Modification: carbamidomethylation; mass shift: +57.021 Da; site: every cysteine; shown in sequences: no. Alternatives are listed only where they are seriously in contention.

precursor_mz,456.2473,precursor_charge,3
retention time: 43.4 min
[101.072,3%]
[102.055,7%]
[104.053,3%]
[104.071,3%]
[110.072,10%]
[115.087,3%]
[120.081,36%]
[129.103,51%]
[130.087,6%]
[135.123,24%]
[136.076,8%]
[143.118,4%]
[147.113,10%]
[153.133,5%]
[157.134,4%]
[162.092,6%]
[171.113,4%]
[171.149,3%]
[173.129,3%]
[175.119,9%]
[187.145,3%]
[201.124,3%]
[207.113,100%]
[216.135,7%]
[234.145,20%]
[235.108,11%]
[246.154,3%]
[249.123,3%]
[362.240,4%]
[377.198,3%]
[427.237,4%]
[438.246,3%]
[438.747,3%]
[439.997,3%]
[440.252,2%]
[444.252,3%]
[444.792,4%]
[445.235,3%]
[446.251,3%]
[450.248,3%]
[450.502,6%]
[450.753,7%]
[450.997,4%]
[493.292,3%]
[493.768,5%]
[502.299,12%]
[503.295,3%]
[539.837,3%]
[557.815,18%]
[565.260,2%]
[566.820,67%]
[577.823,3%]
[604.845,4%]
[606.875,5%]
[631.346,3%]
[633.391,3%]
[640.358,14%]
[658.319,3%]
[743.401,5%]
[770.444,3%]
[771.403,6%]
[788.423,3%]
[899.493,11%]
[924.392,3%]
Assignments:
m/z 147.11: y1
m/z 234.15: y2
m/z 362.24: y3
m/z 633.39: y6
m/z 502.30: y9^2
m/z 566.82: y10^2
m/z 640.36: y11^2
m/z 427.24: y11^3
m/z 235.11: b2
m/z 129.10: y1-H2O
m/z 130.09: y1-NH3
m/z 216.14: y2-H2O
m/z 493.29: y9-H2O^2
m/z 557.82: y10-H2O^2
m/z 631.35: y11-H2O^2
m/z 207.11: a2
m/z 450.25: p-H2O^3
m/z 102.06: immonium E
m/z 120.08: immonium F
Suggested sequence: SFEDRVGTIKSK
ID confidence: 99%
Molecular formula: C59H99N17O20; Error: -3.8 ppm; Explained intensity: 65%; Bonds covered: 7 of 11; Source protein: Tumor protein D54 (TPD52L2, O43399); Stretches of unproven order: D4-V6, G7-I9

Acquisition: Sampled organism(s): Homo sapiens. Protease used: trypsin. Ion dissociation was performed by HCD.